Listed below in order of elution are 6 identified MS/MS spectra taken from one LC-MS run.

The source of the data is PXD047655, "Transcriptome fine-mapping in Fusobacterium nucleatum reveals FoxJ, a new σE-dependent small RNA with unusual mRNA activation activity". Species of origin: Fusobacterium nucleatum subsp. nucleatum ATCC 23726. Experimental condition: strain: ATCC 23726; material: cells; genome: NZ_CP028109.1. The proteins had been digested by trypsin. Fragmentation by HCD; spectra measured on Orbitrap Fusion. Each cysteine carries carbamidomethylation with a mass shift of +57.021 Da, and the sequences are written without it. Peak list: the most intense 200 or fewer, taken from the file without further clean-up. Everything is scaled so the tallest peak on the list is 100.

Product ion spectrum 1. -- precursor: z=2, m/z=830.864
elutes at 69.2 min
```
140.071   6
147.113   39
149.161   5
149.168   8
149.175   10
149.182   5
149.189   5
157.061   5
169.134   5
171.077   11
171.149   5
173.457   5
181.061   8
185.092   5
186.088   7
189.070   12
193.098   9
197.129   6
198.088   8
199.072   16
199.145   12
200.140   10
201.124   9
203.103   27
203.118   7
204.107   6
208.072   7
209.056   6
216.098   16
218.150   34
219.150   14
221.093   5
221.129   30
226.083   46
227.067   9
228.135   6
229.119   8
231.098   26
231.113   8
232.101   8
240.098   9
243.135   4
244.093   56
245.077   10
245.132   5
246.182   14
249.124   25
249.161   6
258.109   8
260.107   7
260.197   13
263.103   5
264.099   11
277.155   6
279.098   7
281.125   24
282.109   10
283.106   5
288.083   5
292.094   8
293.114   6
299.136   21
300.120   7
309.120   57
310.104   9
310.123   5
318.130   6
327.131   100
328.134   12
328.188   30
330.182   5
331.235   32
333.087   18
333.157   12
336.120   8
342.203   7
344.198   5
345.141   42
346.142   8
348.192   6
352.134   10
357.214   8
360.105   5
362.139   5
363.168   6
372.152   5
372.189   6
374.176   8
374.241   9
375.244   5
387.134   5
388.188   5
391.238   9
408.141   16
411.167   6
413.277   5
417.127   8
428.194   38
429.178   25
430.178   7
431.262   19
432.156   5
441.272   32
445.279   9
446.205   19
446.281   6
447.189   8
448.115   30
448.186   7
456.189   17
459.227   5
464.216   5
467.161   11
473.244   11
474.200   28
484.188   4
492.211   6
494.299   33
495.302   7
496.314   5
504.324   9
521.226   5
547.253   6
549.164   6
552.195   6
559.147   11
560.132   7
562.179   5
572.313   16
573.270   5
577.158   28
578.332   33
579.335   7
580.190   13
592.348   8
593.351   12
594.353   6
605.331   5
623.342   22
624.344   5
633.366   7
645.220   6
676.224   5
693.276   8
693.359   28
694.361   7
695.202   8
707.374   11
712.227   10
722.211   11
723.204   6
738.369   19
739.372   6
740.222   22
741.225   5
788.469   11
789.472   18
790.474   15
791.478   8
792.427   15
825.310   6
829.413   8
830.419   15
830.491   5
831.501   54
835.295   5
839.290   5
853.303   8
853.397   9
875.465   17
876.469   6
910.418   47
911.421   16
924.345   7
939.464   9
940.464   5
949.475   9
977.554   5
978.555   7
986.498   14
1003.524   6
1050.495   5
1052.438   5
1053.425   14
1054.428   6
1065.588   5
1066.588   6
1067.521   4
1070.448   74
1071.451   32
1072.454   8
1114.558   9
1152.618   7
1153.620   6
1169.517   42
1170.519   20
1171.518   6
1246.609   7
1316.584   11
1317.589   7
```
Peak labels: 327.131: b3-H2O+; 1070.448: y9+; 244.093: b2+; 910.418: y8+; 226.083: b2-H2O+; 345.141: b3+; 1169.517: y10+; 147.113: y1+; 218.150: y2+; 494.299: y4+; 1071.451: y9+ isotope; 331.235: y3+; 448.115: int(CGDD); 474.200: b4-H2O+; 623.342: y5+; 1170.519: y10+ isotope; 738.369: y6+; 333.087: int(CGD); 408.141: int(DEY); 911.421: y8+ isotope; 216.098: a2+; 1053.425: y9-NH3+; 328.134: b3-H2O+ isotope; 1316.584: y11+; 200.140: y2-H2O+; 201.124: y2-NH3+; 853.397: y7+; 227.067: b2-NH3+; 417.127: int(GDDE); 346.142: b3+ isotope; 1072.454: y9+ 2nd isotope; 495.302: y4+ isotope; 1317.589: y11+ isotope; 492.211: b4+; 1171.518: y10+ 2nd isotope; 348.192: int(TFV); 1054.428: y9-NH3+ isotope; 363.168: int(NTF); 739.372: y6+ isotope; 360.105: int(DDE); 1052.438: y9-H2O+; 605.331: y5-H2O+; 521.226: int(DEYL); 464.216: a4+; 330.182: int(TFV-H2O); 573.270: b5-H2O+; 624.344: y5+ isotope; 432.156: int(VCGD); 288.083: int(GDD)
Leading candidate: ENTFVCGDDEYLAK
Conf.: 0.99
Backbone bonds with an ion: 12 of 13; Protein's organism: Fusobacterium nucleatum
Probably co-isolated: MGYDQQM[+15.9949]VDFGQVK/2 at m/z 831.37, with 189.070: b2+; 246.182: y2+; 352.134: b3+; 374.241: y3+; 431.262: y4+; 467.161: b4+; 578.332: y5+; 693.359: y6+; 792.427: y7+; 939.464: y8+; 1067.521: y9+

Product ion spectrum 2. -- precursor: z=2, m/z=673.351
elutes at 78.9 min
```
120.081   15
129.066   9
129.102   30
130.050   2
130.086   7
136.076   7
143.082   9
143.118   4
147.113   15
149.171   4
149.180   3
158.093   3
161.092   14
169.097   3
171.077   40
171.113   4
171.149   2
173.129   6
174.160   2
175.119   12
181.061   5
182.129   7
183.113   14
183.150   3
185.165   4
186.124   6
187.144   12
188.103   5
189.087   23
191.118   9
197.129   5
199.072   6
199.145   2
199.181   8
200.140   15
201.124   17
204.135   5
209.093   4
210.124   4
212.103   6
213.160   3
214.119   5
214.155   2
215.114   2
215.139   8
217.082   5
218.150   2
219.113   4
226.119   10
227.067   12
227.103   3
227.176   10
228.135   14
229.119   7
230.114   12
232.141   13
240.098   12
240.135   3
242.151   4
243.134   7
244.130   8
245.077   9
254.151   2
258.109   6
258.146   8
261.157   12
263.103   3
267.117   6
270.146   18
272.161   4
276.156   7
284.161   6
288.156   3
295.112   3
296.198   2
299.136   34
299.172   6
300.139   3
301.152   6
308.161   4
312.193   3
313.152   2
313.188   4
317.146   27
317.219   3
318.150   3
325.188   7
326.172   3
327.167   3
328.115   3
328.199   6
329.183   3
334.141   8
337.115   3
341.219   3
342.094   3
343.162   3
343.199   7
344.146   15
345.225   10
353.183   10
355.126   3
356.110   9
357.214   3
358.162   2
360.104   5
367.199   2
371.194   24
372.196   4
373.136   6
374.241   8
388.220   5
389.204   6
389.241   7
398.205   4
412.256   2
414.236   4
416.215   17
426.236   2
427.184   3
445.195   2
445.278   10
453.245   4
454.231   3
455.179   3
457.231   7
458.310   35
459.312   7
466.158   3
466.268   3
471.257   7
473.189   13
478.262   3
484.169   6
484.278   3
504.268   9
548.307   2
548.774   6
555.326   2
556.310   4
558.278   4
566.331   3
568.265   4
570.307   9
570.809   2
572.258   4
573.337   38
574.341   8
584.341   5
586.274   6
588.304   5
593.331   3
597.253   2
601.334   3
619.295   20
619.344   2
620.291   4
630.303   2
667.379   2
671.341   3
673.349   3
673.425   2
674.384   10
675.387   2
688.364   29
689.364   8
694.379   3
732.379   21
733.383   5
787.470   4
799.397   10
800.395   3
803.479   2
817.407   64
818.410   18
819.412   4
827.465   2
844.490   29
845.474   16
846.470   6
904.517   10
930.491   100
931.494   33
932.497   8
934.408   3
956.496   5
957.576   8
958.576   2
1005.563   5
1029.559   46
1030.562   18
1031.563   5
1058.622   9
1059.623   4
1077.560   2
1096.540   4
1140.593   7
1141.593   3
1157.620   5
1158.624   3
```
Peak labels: 930.491: y8+; 817.407: y7+; 1029.559: y9+; 171.077: b2-H2O+; 573.337: y5+; 458.310: y4+; 299.136: b3-H2O+; 931.494: y8+ isotope; 688.364: y6+; 317.146: b3+; 189.087: b2+; 818.410: y7+ isotope; 1030.562: y9+ isotope; 201.124: int(DI-CO); 416.215: b4+; 200.140: int(QV-CO); 344.146: int(DDI); 161.092: a2+; 228.135: int(QV); 473.189: int(IEDD); 232.141: y2+; 227.067: int(ED-H2O); 175.119: y1+; 230.114: int(TQ); 227.176: int(IL); 345.225: y3+; 799.397: y7-H2O+; 570.307: y10-H2O++; 245.077: int(ED); 574.341: y5+ isotope; 932.497: y8+ 2nd isotope; 689.364: y6+ isotope; 199.181: int(IL-CO); 215.139: int(IE-CO); 243.134: int(IE); 1140.593: y10-NH3+; 457.231: int(VIED); 229.119: int(DI); 459.312: y4+ isotope; 212.103: int(TQ-H2O); 328.199: y3-NH3+; 217.082: int(ED-CO); 360.104: int(EDD); 388.220: a4+; 1031.563: y9+ 2nd isotope; 1157.620: y10+; 556.310: y5-NH3+; 171.113: int(LG); 398.205: b4-H2O+; 819.412: y7+ 2nd isotope; 185.165: int(VI-CO); 143.118: int(LG-CO); 158.093: y1-NH3+; 673.349: precursor++; 300.139: b3-H2O+ isotope; 329.183: int(TQV); 1141.593: y10-NH3+ isotope; 671.341: y6-NH3+; 318.150: b3+ isotope; 1158.624: y10+ isotope; 341.219: int(QVI); 213.160: int(VI); 342.094: int(EDD-H2O); 800.395: y7-H2O+ isotope; 555.326: y5-H2O+; 358.162: int(IED); 215.114: y2-NH3+; 570.809: y10-H2O++ isotope
Leading candidate: STQVIEDDILGR
Conf.: 0.99
Backbone bonds with an ion: 10 of 11
Probably co-isolated: STVTIGLTQALNK/2 at m/z 673.39, with 147.113: y1+; 261.157: y2+; 288.156: b3+; 374.241: y3+; 389.204: b4+; 445.278: y4+; 674.384: y6+; 787.470: y7+; 844.490: y8+; 957.576: y9+; 1058.622: y10+

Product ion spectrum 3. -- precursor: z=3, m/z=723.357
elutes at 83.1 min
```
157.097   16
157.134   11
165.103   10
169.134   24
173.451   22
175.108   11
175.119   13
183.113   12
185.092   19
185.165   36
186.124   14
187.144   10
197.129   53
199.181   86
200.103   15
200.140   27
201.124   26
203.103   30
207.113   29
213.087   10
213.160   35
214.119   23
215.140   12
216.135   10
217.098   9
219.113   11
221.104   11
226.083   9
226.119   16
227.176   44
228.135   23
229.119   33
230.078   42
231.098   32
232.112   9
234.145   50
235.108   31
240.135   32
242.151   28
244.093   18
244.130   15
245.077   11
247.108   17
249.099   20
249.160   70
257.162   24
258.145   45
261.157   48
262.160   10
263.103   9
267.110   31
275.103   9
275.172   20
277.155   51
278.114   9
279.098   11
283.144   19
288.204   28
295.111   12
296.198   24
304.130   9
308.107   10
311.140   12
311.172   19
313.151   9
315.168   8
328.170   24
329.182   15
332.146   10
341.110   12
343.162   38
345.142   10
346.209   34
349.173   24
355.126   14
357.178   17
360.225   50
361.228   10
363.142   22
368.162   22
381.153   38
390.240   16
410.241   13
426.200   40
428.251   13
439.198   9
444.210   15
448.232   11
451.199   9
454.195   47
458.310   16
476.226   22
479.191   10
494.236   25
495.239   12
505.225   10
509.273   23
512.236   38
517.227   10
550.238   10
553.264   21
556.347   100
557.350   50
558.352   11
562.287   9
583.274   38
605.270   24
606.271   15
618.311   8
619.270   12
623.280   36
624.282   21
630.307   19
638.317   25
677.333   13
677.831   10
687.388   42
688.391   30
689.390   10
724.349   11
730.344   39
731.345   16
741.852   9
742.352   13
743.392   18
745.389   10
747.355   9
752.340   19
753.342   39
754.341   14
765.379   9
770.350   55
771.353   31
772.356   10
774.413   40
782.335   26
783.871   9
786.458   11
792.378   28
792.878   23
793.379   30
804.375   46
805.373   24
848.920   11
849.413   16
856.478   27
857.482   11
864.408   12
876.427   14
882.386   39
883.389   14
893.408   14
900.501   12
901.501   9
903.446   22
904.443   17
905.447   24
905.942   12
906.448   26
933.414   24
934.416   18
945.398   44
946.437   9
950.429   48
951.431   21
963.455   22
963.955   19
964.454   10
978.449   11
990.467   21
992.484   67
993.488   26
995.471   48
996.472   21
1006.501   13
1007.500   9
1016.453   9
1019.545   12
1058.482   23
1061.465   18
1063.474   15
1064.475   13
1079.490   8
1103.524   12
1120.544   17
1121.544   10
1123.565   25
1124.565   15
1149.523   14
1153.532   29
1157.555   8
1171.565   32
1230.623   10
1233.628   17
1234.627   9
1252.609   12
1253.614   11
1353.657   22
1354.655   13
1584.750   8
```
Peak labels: 199.181: a2+; 234.145: y2+; 950.429: y8+; 227.176: b2+; 730.344: y6+; 512.236: y4+; 583.274: y5+; 856.478: b8+; 349.173: y3+; 951.431: y8+ isotope; 1061.465: y9-NH3+; 743.392: b7+; 731.345: y6+ isotope; 1149.523: y10+; 893.408: y7+; 876.427: y15-H2O++; 1019.545: b9+; 857.482: b8+ isotope; 332.146: y3-NH3+; 216.135: y2-H2O+
Leading candidate: IIGDKTDLYAQGYFAYDSK
Conf.: 0.99
Backbone bonds with an ion: 11 of 18; Protein's organism: Fusobacterium nucleatum
Probably co-isolated: EHNIEFYTTENVMPVVNK/3 at m/z 722.02, with 261.157: y2+; 267.110: b2+; 360.225: y3+; 381.153: b3+; 494.236: b4+; 556.347: y5+; 623.280: b5+; 687.388: y6+; 770.350: b6+; 786.458: y7+; 900.501: y8+; 933.414: b7+

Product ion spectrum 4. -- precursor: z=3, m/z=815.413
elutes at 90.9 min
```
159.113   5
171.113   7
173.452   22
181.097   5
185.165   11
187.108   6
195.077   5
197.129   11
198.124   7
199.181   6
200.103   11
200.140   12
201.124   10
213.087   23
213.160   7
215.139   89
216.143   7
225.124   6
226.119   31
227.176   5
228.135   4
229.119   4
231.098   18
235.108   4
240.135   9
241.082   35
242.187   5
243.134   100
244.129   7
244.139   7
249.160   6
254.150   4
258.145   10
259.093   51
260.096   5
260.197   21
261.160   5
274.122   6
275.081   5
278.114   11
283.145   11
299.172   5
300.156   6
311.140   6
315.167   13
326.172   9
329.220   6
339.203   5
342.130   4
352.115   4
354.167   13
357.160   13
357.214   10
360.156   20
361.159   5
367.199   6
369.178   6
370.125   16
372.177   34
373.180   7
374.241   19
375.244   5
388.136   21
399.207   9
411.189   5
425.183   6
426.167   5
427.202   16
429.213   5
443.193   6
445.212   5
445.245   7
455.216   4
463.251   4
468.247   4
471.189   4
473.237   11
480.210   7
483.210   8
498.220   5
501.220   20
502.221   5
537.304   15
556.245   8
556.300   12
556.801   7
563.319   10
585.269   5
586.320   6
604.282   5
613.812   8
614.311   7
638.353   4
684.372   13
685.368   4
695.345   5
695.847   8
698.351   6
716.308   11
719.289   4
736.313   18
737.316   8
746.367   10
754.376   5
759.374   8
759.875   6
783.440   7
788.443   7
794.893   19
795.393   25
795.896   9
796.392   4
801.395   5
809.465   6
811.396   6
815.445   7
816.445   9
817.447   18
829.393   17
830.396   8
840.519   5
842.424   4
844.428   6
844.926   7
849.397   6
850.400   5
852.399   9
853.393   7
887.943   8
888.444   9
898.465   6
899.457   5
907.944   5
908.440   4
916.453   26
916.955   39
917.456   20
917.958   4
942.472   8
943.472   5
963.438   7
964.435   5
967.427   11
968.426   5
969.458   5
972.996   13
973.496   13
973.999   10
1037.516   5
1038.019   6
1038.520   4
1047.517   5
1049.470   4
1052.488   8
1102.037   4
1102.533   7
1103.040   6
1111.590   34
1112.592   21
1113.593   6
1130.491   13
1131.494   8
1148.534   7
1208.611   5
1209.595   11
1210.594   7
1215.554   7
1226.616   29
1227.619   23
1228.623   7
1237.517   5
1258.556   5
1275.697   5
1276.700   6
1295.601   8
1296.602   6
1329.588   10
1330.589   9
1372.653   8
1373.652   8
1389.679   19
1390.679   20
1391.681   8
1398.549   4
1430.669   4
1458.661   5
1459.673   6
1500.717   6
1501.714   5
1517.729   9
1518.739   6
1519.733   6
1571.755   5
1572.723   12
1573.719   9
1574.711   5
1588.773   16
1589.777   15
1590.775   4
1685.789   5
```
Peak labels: 243.134: b2+; 215.139: a2+; 372.177: b3+; 1111.590: y9+; 226.119: int(GSV-H2O); 260.197: y2+; 388.136: int(EEE); 1112.592: y9+ isotope; 501.220: b4+; 374.241: y3+; 370.125: int(EEE-H2O); 537.304: y4+; 354.167: b3-H2O+; 315.167: int(GSVA); 684.372: y5+; 556.300: y9++; 357.214: y3-NH3+; 258.145: int(LGS); 240.135: int(LGS-H2O); 1372.653: b13-H2O+; 1373.652: b13-H2O+ isotope; 483.210: b4-H2O+; 216.143: a2+ isotope; 244.129: int(GSV); 244.139: b2+ isotope; 783.440: y6+; 556.801: y9++ isotope; 373.180: b3+ isotope; 898.465: y7+; 1113.593: y9+ 2nd isotope; 225.124: b2-H2O+; 425.183: int(FYN); 300.156: int(ELG); 299.172: int(VAQ); 1208.611: y10-NH3+; 242.187: y2-H2O+; 375.244: y3+ isotope; 502.221: b4+ isotope
Leading candidate: IEEELGSVAQYNGRDVFYNIK
Conf.: 0.99
Backbone bonds with an ion: 10 of 20; Protein's organism: Fusobacterium nucleatum

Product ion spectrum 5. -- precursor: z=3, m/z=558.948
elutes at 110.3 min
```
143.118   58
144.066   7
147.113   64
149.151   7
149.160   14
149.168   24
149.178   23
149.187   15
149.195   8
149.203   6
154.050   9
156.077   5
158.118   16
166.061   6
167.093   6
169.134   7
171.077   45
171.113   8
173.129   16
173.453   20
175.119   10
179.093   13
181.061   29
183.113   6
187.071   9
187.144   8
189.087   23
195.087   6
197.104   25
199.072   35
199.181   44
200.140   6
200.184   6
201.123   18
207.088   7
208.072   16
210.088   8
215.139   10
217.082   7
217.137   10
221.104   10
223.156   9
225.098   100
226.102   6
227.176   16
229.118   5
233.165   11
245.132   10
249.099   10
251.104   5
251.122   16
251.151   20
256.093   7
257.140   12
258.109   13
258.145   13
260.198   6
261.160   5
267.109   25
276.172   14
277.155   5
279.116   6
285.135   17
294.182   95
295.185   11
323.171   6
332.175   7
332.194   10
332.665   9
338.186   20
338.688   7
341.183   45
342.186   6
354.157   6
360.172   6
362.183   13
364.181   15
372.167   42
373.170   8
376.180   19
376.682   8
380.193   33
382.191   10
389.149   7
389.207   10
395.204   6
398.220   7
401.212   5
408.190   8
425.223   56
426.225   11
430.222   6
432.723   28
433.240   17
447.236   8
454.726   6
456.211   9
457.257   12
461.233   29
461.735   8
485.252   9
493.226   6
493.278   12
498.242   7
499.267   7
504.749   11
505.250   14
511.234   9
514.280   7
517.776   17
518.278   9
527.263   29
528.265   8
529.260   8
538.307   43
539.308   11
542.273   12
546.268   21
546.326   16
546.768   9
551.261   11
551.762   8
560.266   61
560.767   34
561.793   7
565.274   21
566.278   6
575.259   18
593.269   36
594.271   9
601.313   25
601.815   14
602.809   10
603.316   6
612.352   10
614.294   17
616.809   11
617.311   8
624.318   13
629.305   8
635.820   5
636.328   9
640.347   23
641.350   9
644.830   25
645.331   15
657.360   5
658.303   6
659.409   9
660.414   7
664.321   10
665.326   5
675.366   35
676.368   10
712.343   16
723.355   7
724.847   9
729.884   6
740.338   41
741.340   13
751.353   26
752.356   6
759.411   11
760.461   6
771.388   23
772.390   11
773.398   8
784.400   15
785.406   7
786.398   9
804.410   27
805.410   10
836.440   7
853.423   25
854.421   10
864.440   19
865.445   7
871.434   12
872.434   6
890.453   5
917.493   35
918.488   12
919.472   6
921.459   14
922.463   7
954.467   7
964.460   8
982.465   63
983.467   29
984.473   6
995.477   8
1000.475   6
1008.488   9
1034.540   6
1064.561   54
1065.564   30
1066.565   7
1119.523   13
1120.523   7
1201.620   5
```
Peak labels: 294.182: y2+; 147.113: y1+; 982.465: b9-H2O+; 425.223: y3+; 1064.561: y8+; 538.307: y4+; 372.167: int(SHF); 740.338: b7-H2O+; 593.269: b6-H2O+; 675.366: y5+; 199.072: b2-H2O+; 917.493: y7+; 380.193: int(IEH); 1065.564: y8+ isotope; 983.467: b9-H2O+ isotope; 527.263: int(HFIE); 804.410: y6+; 853.423: b8-H2O+; 601.313: y9++; 644.830: y10++; 189.087: a2+; 338.186: y5++; 645.331: y10++ isotope; 601.815: y9++ isotope; 276.172: y2-H2O+; 258.145: int(SGI); 1119.523: b10-H2O+; 741.340: b7-H2O+ isotope; 362.183: int(IEH-H2O); 871.434: b8+; 493.278: int(IEHL); 918.488: y7+ isotope; 616.809: b11-H2O++; 295.185: y2+ isotope; 426.225: y3+ isotope; 539.308: y4+ isotope; 382.191: int(HLM); 854.421: b8-H2O+ isotope; 676.368: y5+ isotope; 805.410: y6+ isotope; 485.252: int(ISHF); 786.398: y6-H2O+; 594.271: b6-H2O+ isotope; 456.211: b5-H2O+; 511.234: int(EHLM); 528.265: int(HFIE) isotope; 617.311: b11-H2O++ isotope; 529.260: int(HLMF); 373.170: int(SHF) isotope; 1066.565: y8+ 2nd isotope; 398.220: int(HFI); 217.082: b2+; 256.093: b3-H2O+; 338.688: y5++ isotope; 1120.523: b10-H2O+ isotope; 1000.475: b9+; 395.204: int(GISH); 984.473: b9-H2O+ 2nd isotope; 354.157: int(SHF-H2O); 729.884: y12++; 872.434: b8+ isotope; 1201.620: y9+; 635.820: y10-H2O++; 277.155: y2-NH3+
Leading candidate: ESGISHFIEHLMFK
Conf.: 0.99
Backbone bonds with an ion: 11 of 13; Protein's organism: Fusobacterium nucleatum

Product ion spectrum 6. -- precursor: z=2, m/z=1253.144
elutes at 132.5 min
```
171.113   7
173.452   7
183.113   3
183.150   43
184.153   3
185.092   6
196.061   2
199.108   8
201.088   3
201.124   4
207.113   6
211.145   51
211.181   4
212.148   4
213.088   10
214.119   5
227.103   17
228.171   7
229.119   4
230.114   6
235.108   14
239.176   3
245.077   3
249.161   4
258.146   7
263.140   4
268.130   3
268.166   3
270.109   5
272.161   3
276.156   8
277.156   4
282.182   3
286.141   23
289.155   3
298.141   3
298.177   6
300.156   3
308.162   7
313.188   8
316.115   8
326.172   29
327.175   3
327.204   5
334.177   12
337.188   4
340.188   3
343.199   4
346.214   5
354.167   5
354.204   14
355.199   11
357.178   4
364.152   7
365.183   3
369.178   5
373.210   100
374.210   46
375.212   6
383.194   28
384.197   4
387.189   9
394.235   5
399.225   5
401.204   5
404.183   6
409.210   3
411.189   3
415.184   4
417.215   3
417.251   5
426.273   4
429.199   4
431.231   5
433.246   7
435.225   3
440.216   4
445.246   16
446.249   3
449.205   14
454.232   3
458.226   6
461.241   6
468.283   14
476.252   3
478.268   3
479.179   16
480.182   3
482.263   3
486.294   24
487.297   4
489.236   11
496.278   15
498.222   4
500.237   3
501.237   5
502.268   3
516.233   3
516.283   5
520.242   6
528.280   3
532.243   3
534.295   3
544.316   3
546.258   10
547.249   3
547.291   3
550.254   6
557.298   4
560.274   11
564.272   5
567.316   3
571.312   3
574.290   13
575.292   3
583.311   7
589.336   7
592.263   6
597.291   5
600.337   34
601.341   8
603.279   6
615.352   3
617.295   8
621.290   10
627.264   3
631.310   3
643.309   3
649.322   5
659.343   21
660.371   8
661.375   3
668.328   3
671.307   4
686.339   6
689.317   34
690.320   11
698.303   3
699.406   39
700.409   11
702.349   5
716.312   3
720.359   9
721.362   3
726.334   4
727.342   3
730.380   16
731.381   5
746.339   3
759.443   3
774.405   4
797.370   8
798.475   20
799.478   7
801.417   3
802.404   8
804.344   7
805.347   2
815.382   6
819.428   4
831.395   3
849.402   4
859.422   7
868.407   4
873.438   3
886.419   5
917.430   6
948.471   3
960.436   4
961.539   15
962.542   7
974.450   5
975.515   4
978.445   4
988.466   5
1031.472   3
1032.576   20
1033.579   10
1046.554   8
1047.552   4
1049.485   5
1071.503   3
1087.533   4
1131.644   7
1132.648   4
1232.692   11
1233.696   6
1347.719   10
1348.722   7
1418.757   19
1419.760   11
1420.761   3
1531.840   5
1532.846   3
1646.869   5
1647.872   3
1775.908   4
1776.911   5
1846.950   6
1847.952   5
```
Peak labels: 373.210: y3+; 211.145: int(PL); 374.210: int(PLY); 183.150: int(PL-CO); 699.406: y6+; 600.337: y5+; 689.317: int(PLYAED); 326.172: int(IDP); 383.194: b4+; 486.294: y4+; 286.141: b3+; 659.343: b6+; 1032.576: y9+; 798.475: y7+; 1418.757: y13+; 227.103: int(PE); 445.246: int(PLYA); 479.179: int(YAED); 730.380: b7+; 961.539: y8+; 496.278: b5+; 235.108: int(YA); 468.283: y4-H2O+; 574.290: int(PLYAE); 334.177: int(VAY); 489.236: int(DPLY); 1419.760: y13+ isotope; 355.199: y3-H2O+; 1232.692: y11+; 700.409: y6+ isotope; 690.320: int(PLYAED) isotope; 213.088: int(DP); 1033.579: y9+ isotope; 1347.719: y12+; 387.189: int(ADTV); 313.188: int(VVN); 601.341: y5+ isotope; 316.115: int(AED); 199.108: int(PE-CO); 276.156: y2+; 799.478: y7+ isotope; 1348.722: y12+ isotope; 1131.644: y10+; 258.146: a3+; 962.542: y8+ isotope; 859.422: b8+; 171.113: b2+; 583.311: y5-NH3+; 433.246: int(VAYV); 364.152: int(YAE); 375.212: int(PLY) isotope; 1233.696: y11+ isotope; 207.113: int(YA-CO); 185.092: int(DP-CO); 1846.950: y17+; 1646.869: y15+; 974.450: b9+; 1847.952: y17+ isotope; 731.381: b7+ isotope; 1531.840: y14+; 214.119: int(VN); 1776.911: y16+ isotope; 327.204: int(VNL); 401.204: int(IADT); 263.140: int(YV); 426.273: int(VVNL); 487.297: y4+ isotope; 429.199: int(AEDI); 201.124: int(TV); 384.197: b4+ isotope; 1775.908: y16+; 1087.533: b10+; 277.156: int(LY); 212.148: int(PL) isotope; 1132.648: y10+ isotope; 229.119: int(ID); 415.184: int(DIAD); 249.161: int(LY-CO); 575.292: int(PLYAE) isotope; 327.175: int(IDP) isotope; 1532.846: y14+ isotope; 268.130: b3-H2O+; 454.232: int(NLPE); 300.156: int(DIA); 1647.872: y15+ isotope; 478.268: b5-H2O+; 1420.761: y13+ 2nd isotope; 476.252: int(YVVN); 365.183: b4-H2O+; 183.113: int(TV-H2O); 184.153: int(PL-CO) isotope; 201.088: int(AE); 435.225: int(TVAY); 340.188: int(LPE); 272.161: int(TVA); 446.249: int(PLYA) isotope; 245.077: int(ED); 480.182: int(YAED) isotope
Leading candidate: GIDPLYAEDIADTVAYVVNLPEK
Conf.: 0.99
Backbone bonds with an ion: 20 of 22; Protein's organism: Fusobacterium nucleatum